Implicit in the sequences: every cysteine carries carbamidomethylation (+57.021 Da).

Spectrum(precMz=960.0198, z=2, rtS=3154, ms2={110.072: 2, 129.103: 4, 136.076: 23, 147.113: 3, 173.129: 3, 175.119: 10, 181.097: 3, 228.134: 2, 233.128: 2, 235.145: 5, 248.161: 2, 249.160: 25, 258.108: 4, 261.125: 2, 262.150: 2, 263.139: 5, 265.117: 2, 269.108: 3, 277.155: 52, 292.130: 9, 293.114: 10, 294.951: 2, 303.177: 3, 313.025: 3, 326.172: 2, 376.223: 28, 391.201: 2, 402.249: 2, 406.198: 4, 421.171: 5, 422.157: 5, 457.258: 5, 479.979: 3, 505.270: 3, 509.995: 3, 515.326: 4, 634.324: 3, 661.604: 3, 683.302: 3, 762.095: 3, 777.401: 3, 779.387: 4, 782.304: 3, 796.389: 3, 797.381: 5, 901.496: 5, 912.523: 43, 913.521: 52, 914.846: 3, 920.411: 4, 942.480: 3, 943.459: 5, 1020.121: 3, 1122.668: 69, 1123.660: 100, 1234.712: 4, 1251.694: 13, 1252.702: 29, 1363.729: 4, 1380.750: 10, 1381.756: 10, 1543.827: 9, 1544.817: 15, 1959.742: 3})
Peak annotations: {"175.119": "y1", "303.177": "y2", "402.249": "y3", "515.326": "y4", "913.521": "y8", "457.258": "y8++", "1123.660": "y10", "1252.702": "y11", "1380.750": "y12", "1543.827": "y13", "277.155": "b2", "376.223": "b3", "796.389": "b6", "1363.729": "y12-NH3", "249.160": "a2", "228.134": "internal-VQ", "235.145": "internal-VY-CO", "258.108": "internal-QE", "263.139": "internal-VY", "292.130": "internal-YQ", "391.201": "internal-VYQ", "421.171": "internal-YQE", "136.076": "imm(Y)", "1381.756": "y12 13C"}
First choice: YLVYQEPIPTAQ(deam)LVQR
Chance of being right: 90%
Lower-ranked matches: YLVYQ(deam)EPIPTAQLVQR, probability 10%
Modified residues: deamidation on Q12
Molecular formula: C89H139N21O26
Calculated mass: 1918.0200 Da
Error: +2.6 ppm
Bond coverage: 10 of 15
Protein: Proteasome subunit alpha type-2 (PSMA2, P25787)
Protein's organism: Homo sapiens
Residues whose order the peaks leave open: Y1-L2, P7-I8, P9-Q12

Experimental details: Origin (species): Homo sapiens. Fragmentation by HCD.